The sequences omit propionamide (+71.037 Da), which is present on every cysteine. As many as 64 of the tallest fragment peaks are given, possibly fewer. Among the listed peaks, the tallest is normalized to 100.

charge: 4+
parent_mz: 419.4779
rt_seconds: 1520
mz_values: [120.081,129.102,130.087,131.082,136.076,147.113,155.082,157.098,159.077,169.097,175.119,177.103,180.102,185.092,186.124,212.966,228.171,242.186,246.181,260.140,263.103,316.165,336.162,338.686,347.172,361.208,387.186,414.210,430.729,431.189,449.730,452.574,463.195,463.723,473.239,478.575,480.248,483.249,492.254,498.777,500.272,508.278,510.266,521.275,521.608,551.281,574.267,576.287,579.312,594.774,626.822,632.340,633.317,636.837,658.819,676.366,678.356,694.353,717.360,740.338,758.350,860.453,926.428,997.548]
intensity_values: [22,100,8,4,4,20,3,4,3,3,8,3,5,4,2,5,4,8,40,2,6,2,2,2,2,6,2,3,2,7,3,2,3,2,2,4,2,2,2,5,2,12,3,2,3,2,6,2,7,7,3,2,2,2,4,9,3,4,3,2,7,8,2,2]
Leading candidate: IKPGSM(ox)GKPSPAFDVK 99%
Modified residues: oxidation on M6
Mass error: +0.8 ppm
Matched intensity: 68%
Bond coverage: 9 of 15
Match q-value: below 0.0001
From protein: medium-chain acyl-CoA ligase (ACSM3, F1MES1)
Precursor neutral mass: 1673.882 Da
Stretches of unproven order: P3-K8, P9-S10
Fragment annotation:
147.113 → y1
246.181 → y2
361.208 → y3
508.278 → y4
579.312 → y5
676.366 → y6
338.686 → y6++
860.453 → y8
430.729 → y8++
717.360 → y14++
478.575 → y14+++
521.275 → y15+++
242.186 → b2
500.272 → b10++
510.266 → b15+++
129.102 → y1-H2O
130.087 → y1-NH3
228.171 → y2-H2O
316.165 → internal PAF
431.189 → internal PAFD
574.267 → internal PGSM(ox)GK
120.081 → immonium F
521.608 → y15+++ isotope

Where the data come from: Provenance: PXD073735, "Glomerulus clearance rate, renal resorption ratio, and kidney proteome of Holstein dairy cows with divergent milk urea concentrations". Organism(s): Bos taurus. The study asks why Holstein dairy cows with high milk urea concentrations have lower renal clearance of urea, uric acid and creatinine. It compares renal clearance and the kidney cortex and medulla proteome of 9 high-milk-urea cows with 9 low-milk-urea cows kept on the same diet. Conditions of this sample: strain: German Holstein; material: kidney cortex and medulla; medium: total mixed ration, 15% crude protein. For digestion, trypsin was used. MS instrument: Q Exactive HF.